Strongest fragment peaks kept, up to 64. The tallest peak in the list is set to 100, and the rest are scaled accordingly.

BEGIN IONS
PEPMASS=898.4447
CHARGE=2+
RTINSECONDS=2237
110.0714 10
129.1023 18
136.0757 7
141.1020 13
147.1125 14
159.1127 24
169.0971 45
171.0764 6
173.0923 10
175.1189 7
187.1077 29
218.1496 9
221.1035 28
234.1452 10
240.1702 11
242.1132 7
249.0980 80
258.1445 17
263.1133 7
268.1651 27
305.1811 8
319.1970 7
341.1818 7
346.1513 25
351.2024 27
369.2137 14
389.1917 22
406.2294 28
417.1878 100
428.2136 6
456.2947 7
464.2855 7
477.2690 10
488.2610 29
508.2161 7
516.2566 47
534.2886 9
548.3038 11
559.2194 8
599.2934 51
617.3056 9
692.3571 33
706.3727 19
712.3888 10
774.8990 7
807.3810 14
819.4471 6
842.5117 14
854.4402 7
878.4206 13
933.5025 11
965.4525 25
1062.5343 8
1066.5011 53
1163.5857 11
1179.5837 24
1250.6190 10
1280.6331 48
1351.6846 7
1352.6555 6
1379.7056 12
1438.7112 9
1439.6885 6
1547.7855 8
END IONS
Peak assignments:
147.1125  y1 +K
218.1496  y2 +A
319.1970  y3 +T
406.2294  y4 +S
534.2886  y5 +Q
692.3571  y7 +GT
807.3810  y8 +D
878.4206  y9 +A
965.4525  y10 +S
1066.5011  y11 +T
1179.5837  y12 +I
1280.6331  y13 +T
1379.7056  y14 +V
1547.7855  y16 +PA
249.0980  b2 +(-17.03)-QH
346.1513  b3 +P
417.1878  b4 +A
516.2566  b5 +V
617.3056  b6 +T
129.1023  y1-18
599.2934  b6-18
221.1035  a2
389.1917  a4
488.2610  a5
141.1020  internal PA-28
169.0971  internal PA
173.0923  internal TA
268.1651  internal PAV
369.2137  internal PAVT
110.0714  immonium H
Peptide call: (-17.03)-QHPAVTITSADGTQSTAK - 99%
PTMs: cyclisation to pyroglutamate on the N-terminus | Intensity explained: 70% | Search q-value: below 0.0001 | Source protein: LD22662p (SNF4Agamma, Q9VDD2) | Residues: 768-785 | Measured neutral mass: 1794.875 Da

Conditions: Taxonomy: Drosophila melanogaster. The digestion used trypsin. The measurements used Q Exactive as the mass spectrometer and HCD for fragmentation.